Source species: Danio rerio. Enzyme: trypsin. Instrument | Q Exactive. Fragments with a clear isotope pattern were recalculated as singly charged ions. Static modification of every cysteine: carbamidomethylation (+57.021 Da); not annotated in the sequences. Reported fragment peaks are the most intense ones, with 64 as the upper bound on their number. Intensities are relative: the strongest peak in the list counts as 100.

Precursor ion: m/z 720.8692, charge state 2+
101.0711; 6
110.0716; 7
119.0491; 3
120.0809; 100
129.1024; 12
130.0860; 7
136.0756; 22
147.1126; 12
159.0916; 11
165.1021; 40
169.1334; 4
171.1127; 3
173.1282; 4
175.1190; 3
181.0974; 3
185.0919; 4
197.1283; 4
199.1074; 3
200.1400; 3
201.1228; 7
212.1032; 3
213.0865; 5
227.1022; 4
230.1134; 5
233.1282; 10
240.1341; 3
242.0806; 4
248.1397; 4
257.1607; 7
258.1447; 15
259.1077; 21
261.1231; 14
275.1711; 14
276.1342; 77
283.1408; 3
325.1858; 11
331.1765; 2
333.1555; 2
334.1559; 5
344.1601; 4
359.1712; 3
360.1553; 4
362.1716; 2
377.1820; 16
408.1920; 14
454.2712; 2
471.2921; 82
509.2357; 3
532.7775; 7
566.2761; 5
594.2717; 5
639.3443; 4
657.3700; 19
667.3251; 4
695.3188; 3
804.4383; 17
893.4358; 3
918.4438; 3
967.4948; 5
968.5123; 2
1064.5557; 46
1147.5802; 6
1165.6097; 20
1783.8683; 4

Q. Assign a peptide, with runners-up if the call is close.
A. FQTPYFWPVQK
Chance of being right: 99%
Not ruled out: none in contention

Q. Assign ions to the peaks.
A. y1 = 147.1126; y2 = 275.1711; y4 = 471.2921; y5 = 657.3700; y6 = 804.4383; y7 = 967.4948; y8 = 1064.5557; y8++ = 532.7775; y9 = 1165.6097; b2 = 276.1342; b3 = 377.1820; y1-H2O = 129.1024; y1-NH3 = 130.0860; y2-H2O = 257.1607; y2-NH3 = 258.1447; b2-NH3 = 259.1077; b3-H2O = 359.1712; b3-NH3 = 360.1553; a2 = 248.1397; PV-CO internal = 169.1334; TP-CO internal = 171.1127; TP-H2O internal = 181.0974; PV internal = 197.1283; TP internal = 199.1074; QT-H2O internal = 212.1032; QT internal = 230.1134; PY-CO internal = 233.1282; PY internal = 261.1231; PVQ internal = 325.1858; FW internal = 334.1559; TPY-H2O internal = 344.1601; TPY internal = 362.1716; PYF internal = 408.1920; TPYF internal = 509.2357; PYFW internal = 594.2717; immonium Q = 101.0711; immonium F = 120.0809; immonium Y = 136.0756; immonium W = 159.0916

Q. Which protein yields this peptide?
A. Regulator of G-protein signaling 9a isoform X1 (rgs9a, A0AC58IZN6), residues 106 to 116.

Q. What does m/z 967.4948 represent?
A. m/z 967.4948 corresponds to y7, i.e. the last 7 residues (YFWPVQK), charge 1+.